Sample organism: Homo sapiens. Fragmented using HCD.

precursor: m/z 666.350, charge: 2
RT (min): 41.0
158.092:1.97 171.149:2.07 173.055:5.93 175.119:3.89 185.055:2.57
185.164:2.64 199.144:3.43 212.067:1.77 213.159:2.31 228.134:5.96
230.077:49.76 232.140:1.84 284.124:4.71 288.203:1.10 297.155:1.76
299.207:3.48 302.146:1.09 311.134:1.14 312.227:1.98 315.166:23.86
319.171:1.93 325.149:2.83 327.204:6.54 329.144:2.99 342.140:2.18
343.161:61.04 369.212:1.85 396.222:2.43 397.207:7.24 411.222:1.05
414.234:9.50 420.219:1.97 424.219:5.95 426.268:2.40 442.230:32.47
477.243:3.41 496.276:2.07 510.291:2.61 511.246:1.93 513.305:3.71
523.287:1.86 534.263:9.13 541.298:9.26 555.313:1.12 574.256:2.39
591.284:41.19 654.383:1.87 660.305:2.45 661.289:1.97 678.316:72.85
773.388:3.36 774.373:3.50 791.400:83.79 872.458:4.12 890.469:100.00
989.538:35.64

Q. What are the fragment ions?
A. y(1) (175.119); y(2) (232.140); y(3) (319.171); y(4) (420.219); y(5) (477.243); y(6) (534.263); y(7) (591.284); y(8) (678.316); y(9) (791.400); y(10) (890.469); y(11) (989.538); b(2) (173.055); b(3) (230.077); b(4) (343.161); b(5) (442.230); b(6) (541.298); b(7) (654.383); y(1)-NH3 (158.092); y(3)-NH3 (302.146); y(7)-NH3 (574.256); y(8)-H2O (660.305); y(8)-NH3 (661.289); y(9)-H2O (773.388); y(9)-NH3 (774.373); y(10)-H2O (872.458); b(3)-H2O (212.067); b(4)-H2O (325.149); b(5)-H2O (424.219); b(6)-H2O (523.287); a(4) (315.166); a(5) (414.234); a(6) (513.305); internal-VV-CO (171.149); internal-LV-CO (185.164); internal-VV (199.144); internal-LV (213.159); internal-GGL (228.134); internal-LVV (312.227); internal-GGLV (327.204)

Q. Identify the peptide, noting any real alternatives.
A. DGGLVVLSGGGTSGR
Chance of being right: 0.99

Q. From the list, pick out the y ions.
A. y1, y2, y3, y4, y5, y6, y7, y8, y9, y10 and y11.

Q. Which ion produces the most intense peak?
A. The ion y(10) accounts for m/z 890.469: the last 10 residues (VLSGGGTSGR), charge 1+.

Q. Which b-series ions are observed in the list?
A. b2, b3, b4, b5, b6 and b7.